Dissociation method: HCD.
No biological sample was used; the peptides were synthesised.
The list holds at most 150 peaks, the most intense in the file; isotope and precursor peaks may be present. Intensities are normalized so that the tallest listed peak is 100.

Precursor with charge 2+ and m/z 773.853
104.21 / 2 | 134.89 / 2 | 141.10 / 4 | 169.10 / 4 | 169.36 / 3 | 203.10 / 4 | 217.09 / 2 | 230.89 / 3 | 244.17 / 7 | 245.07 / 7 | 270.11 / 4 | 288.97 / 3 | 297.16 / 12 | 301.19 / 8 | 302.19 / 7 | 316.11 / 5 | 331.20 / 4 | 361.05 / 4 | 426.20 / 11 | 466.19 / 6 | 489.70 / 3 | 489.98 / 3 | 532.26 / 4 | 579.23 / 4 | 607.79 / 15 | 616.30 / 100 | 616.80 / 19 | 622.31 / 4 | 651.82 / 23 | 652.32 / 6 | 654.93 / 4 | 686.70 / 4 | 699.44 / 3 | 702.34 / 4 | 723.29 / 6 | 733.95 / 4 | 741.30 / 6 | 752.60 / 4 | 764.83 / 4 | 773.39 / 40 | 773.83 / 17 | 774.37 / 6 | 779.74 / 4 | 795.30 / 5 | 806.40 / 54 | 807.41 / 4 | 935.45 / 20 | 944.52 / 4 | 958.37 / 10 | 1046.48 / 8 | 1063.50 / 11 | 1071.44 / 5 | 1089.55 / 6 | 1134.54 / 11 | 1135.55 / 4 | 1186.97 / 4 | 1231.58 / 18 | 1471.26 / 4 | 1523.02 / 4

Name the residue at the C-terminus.
Lysine, written K.

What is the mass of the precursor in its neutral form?
Neutral mass: 1545.691 Da; formula: (m/z − 1.00728) × 2.

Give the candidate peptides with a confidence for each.
* EDAPAQEPSYQSPK (confidence 0.99)

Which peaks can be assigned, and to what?
141.10 [AP-CO internal], 169.10 [AP internal], 217.09 [a2], 244.17 [y2], 245.07 [b2], 297.16 [PAQ internal], 316.11 [b3], 331.20 [y3], 426.20 [PAQE internal], 466.19 [b5-H2O], 532.26 [y9++], 607.79 [y11-NH3++], 616.30 [y11++], 616.80 [y11++ 13C], 622.31 [y5], 651.82 [y12++], 652.32 [y12++ 13C], 723.29 [b7-H2O], 741.30 [b7], 806.40 [y7], 807.41 [y7 13C], 935.45 [y8], 1046.48 [y9-NH3], 1063.50 [y9], 1071.44 [b10-NH3], 1134.54 [y10], 1135.55 [y10 13C], 1231.58 [y11]